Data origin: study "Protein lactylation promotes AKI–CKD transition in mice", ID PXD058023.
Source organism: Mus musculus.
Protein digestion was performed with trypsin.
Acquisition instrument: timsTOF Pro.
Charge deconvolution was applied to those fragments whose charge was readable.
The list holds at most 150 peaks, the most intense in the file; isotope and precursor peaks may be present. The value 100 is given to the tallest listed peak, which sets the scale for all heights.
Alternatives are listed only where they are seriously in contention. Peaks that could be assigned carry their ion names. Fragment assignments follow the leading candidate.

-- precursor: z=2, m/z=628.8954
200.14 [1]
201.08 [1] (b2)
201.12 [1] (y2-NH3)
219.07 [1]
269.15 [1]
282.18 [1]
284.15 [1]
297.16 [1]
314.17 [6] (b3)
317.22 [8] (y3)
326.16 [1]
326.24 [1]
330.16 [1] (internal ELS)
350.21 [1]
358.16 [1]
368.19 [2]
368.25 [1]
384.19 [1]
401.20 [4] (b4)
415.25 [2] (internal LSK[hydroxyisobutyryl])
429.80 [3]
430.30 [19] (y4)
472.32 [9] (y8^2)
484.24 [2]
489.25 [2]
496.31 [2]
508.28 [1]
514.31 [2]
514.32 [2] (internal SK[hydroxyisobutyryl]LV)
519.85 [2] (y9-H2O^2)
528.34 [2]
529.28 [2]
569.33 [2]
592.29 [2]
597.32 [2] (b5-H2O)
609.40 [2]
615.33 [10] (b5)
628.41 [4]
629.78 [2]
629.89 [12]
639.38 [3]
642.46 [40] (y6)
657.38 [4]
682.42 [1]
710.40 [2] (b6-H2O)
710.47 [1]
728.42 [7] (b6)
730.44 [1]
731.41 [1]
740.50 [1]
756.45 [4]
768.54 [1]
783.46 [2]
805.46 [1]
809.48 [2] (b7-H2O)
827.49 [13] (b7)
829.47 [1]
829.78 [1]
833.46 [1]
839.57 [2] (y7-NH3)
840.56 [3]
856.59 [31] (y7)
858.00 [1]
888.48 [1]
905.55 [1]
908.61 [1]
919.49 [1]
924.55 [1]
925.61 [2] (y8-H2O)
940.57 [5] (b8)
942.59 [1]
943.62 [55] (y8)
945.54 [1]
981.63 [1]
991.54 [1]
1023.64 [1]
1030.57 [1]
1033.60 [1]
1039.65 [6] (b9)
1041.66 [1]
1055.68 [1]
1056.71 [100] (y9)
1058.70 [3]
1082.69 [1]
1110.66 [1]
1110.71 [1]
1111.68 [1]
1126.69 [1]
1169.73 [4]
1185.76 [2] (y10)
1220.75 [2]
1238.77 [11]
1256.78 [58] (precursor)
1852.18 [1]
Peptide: AELSK[hydroxyisobutyryl]LVIVAK
Certainty: 90%
Modifications: hydroxyisobutyrylation on K5
Molecular formula: C58H105N13O17
Monoisotopic mass: 1255.7751 Da
Precursor mass error: +0.9 ppm
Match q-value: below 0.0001
Organism: Mus musculus
Measured neutral mass: 1255.776 Da